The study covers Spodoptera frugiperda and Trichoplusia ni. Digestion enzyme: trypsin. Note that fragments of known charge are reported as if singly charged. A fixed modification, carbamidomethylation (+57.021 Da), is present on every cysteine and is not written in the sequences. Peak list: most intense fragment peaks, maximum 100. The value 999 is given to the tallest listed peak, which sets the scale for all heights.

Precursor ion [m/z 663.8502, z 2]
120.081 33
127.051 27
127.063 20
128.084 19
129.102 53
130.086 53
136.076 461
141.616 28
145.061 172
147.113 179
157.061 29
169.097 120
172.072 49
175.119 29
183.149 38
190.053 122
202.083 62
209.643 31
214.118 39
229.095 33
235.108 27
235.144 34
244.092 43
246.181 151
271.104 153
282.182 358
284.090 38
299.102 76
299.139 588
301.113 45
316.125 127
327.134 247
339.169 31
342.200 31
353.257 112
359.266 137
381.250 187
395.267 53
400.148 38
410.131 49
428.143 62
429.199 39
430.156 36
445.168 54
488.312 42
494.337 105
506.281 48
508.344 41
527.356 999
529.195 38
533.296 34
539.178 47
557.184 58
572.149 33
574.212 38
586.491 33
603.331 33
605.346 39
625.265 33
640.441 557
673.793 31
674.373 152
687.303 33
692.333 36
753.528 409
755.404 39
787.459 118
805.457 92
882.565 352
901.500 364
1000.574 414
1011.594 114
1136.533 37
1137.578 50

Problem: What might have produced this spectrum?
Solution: YYVNLADELVK (near certain, 99%)

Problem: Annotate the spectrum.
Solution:
y1-H2O: 129.10
y1-NH3: 130.09
Imm-Y: 136.08
y1: 147.11
y2: 246.18
a2: 299.14
b2: 327.13
y3: 359.27
internal-LADE: 429.20
y4: 488.31
y5: 603.33
y6: 674.37
y7: 787.46
y8: 901.50
y9: 1000.57

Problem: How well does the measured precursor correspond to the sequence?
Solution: Error in ppm: -0.7 (calculated m/z 663.8506).

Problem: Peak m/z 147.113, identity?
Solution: m/z 147.113 is identified as y1, representing the last residue (K), charge 1+.